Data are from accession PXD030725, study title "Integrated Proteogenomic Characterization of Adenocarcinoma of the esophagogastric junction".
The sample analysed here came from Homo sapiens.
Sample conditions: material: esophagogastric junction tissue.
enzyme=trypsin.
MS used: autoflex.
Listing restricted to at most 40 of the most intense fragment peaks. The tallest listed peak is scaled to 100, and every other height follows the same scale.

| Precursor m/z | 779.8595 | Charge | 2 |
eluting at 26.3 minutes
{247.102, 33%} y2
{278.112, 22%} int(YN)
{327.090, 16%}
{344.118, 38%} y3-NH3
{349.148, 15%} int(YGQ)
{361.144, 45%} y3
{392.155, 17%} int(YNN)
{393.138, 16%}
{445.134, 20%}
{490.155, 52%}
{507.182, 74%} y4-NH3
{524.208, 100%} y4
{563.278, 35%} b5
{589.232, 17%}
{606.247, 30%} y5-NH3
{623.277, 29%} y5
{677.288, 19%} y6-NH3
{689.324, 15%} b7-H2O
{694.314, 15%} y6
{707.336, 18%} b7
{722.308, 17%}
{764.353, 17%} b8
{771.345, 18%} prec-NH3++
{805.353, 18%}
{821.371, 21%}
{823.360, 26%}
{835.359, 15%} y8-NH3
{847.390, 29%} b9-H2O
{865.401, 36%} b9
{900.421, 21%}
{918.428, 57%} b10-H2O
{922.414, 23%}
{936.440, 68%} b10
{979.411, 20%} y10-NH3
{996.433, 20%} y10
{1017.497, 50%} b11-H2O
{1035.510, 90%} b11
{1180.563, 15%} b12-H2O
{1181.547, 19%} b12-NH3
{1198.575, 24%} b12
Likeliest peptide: ITYGQGSGTAVYNNN (0.99)
Formula: C66H99N19O25 | Precursor error: -1.0 ppm | Share of listed intensity explained: 80% | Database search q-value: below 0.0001 | Protein match: Olfactomedin-4 (OLFM4, Q6UX06) | Position in protein: 323-337 | Residues the ladder does not order: I1-Q5, G6-S7